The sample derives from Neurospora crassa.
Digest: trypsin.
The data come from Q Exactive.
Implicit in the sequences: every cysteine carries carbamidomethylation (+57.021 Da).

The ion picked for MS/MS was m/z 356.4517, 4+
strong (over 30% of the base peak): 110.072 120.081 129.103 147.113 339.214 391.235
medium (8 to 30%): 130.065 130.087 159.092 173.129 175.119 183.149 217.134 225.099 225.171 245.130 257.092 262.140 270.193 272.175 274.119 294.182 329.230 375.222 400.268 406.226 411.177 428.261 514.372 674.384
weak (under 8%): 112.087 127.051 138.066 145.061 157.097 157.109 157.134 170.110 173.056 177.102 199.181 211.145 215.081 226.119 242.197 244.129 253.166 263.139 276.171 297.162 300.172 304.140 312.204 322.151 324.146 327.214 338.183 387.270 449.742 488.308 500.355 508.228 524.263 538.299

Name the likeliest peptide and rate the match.
RLSAPSHWLLDK
Probability: 0.99

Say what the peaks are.
110.072 imm H; 112.087 imm R-NH3; 129.103 y1-H2O; 130.087 y1-NH3; 147.113 y1; 159.092 imm W; 170.110 b3-H2O++; 242.197 a2; 244.129 y2-H2O; 253.166 b2-NH3; 262.140 y2; 270.193 b2; 304.140 int. PSH-H2O; 322.151 int. PSH; 329.230 a3; 339.214 b3-H2O; 375.222 y3; 400.268 a4; 406.226 y6++; 411.177 int. SHW; 428.261 b4; 449.742 y7++; 488.308 y4; 508.228 int. PSHW; 524.263 int. SHWL; 674.384 y5

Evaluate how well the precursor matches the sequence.
By calculation the m/z is 356.4518, which means an error of -0.2 ppm.

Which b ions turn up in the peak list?
b2 and b4.

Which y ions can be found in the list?
y1, y2, y3, y4, y5, y6 and y7.

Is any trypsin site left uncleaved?
1 skipped, after R1.